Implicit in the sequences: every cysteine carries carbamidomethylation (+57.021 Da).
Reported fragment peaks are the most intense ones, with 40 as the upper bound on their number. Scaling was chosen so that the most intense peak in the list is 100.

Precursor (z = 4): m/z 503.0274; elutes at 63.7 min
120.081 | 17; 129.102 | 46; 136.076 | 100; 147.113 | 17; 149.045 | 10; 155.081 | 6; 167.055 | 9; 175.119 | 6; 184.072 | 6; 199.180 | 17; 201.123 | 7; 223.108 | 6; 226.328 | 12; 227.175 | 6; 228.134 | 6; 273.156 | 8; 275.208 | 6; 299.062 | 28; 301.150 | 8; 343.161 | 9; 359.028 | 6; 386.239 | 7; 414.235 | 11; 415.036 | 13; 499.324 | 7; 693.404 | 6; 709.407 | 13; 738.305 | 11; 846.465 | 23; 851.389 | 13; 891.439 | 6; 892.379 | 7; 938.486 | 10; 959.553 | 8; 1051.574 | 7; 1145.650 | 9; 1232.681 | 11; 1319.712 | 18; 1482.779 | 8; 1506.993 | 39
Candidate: ILGSGVYSSSVLHGMVFKK
Confidence in the match: 0.99
Mods: none
Mass error: -0.5 ppm
Source protein: T-complex protein 1 subunit theta (Cct8, D4ACB8)
Position in protein: 207-225
Measured neutral mass: 2008.080 Da
Residues the ladder does not order: G3-V6, S10-V11, G14-F17
Peaks accounted for: imm. Y at 136.076, y1-H2O+ at 129.102, y7+ at 846.465, y12+ at 1319.712, y1+ at 147.113, imm. F at 120.081, a2+ at 199.180, y6+ at 709.407, y11+ at 1232.681, y10+ at 1145.650, y8+ at 959.553, y13+ at 1482.779, internal GSGV at 301.150, b2+ at 227.175, y2+ at 275.208

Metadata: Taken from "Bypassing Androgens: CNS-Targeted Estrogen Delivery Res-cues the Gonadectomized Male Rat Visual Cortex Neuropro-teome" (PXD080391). The origin of the sample is Rattus norvegicus. Conditions of this sample: strain: Brown Norway; material: visual cortex; treatment: orchiectomy. The sample was digested using trypsin. Instrument for these spectra: Orbitrap Exploris 480.